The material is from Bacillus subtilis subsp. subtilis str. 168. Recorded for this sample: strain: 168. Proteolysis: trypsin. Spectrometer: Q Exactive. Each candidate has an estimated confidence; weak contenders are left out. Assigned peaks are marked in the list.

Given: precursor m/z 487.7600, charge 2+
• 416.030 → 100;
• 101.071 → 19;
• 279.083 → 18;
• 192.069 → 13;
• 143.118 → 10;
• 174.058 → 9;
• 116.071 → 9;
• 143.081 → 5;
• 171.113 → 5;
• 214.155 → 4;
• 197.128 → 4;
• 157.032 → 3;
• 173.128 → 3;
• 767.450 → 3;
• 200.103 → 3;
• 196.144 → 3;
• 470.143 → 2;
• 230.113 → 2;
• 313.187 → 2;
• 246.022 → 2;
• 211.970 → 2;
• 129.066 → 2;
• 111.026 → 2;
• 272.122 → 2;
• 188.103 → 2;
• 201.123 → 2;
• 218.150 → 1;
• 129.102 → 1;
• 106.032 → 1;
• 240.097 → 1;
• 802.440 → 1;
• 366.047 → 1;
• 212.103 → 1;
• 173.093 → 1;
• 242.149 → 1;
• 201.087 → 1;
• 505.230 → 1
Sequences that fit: no reliable match